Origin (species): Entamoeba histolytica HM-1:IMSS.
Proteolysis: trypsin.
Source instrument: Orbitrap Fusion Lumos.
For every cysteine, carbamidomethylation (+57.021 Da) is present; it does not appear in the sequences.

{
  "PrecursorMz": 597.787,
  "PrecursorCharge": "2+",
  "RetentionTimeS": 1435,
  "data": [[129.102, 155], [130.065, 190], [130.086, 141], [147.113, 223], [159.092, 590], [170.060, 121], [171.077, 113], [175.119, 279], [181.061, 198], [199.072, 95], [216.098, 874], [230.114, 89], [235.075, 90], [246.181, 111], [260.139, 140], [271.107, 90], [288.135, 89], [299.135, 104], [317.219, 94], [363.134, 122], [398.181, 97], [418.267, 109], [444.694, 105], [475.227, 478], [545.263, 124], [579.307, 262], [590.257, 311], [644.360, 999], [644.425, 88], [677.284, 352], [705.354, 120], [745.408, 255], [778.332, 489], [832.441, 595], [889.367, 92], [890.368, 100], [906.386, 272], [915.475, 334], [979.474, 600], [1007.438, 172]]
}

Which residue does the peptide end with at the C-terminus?
The residue is lysine (K).

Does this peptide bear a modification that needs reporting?
Yes. To report: oxidation on M3.

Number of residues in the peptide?
A total of 11 residues.

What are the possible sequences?
#1 SQM(ox)STPETAVK, confident, 99%

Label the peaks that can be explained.
  147.113 y1+
  246.181 y2+
  317.219 y3+
  418.267 y4+
  644.360 y6+
  745.408 y7+
  832.441 y8+
  979.474 y9+
  216.098 b2+
  363.134 b3+
  129.102 y1-H2O+
  130.086 y1-NH3+
  915.475 y9-CH4SO+
  545.263 y10-H2O++
  199.072 b2-NH3+
  299.135 b3-CH4SO+
  235.075 internal M(ox)S